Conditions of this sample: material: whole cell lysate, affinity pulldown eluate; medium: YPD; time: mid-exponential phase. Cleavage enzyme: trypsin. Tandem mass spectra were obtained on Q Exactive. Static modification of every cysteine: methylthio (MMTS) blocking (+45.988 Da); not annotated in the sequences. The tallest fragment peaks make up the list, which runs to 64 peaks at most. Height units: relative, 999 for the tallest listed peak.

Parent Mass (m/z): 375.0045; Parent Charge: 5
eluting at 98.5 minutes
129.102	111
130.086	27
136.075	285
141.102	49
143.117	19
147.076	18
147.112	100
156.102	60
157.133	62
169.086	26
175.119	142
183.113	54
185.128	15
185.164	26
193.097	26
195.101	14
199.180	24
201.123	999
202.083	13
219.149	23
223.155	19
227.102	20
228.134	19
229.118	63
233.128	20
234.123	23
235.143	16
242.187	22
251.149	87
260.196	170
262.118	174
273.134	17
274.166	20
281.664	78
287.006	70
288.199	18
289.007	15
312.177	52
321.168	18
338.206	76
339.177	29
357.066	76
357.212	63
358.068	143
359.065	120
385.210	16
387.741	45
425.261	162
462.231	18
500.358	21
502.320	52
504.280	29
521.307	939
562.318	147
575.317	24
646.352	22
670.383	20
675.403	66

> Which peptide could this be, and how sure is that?
ALKDFASSGGYVLHLHR
Assignment confidence: very strong

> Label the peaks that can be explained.
immonium Y = 136.075; a2 = 157.133; y1 = 175.119; b2 = 185.128; internal SGG = 202.083; y4^2 = 281.664; y2 = 312.177; y5^2 = 338.206; internal LKD = 357.212; y6^2 = 387.741; y3 = 425.261; internal KDFA = 462.231; internal LKDF = 504.280; y4 = 562.318; b5 = 575.317; b6 = 646.352; y5 = 675.403

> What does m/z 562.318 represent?
m/z 562.318 = y4; the last 4 residues (HLHR), charge 1+.

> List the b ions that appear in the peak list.
b2, b5 and b6.